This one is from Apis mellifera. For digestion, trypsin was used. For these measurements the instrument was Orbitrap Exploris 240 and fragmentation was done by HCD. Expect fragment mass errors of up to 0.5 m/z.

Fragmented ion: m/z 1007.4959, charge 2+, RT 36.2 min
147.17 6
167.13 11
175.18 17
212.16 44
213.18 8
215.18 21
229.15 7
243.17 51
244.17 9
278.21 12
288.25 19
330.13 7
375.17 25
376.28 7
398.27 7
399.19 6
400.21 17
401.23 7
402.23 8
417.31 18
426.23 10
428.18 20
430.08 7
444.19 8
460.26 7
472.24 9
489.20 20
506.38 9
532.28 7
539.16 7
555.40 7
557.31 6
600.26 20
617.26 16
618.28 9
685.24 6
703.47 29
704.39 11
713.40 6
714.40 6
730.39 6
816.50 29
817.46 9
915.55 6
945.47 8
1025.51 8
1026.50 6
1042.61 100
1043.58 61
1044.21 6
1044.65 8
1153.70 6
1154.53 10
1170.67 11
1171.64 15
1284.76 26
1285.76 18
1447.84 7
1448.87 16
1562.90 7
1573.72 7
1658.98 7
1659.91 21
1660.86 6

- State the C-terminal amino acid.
  That is arginine (R).

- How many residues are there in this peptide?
  It has 17 residues.

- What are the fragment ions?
  m/z 175.18: y1
m/z 288.25: y2
m/z 417.31: y3
m/z 532.28: y4
m/z 703.47: y6
m/z 816.50: y7
m/z 945.47: y8
m/z 1042.61: y9
m/z 1170.67: y10
m/z 1284.76: y11
m/z 1447.84: y12
m/z 1658.98: y14
m/z 243.17: b2
m/z 730.39: b6
m/z 400.21: y3-NH3
m/z 1025.51: y9-NH3
m/z 1153.70: y10-NH3
m/z 713.40: b6-NH3
m/z 215.18: a2
m/z 704.39: y6 isotope
m/z 817.46: y7 isotope
m/z 1026.50: y9-NH3 isotope
m/z 1043.58: y9 isotope
m/z 1285.76: y11 isotope

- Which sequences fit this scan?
  IELPNYNQPELGNDEIR
Confidence: 0.99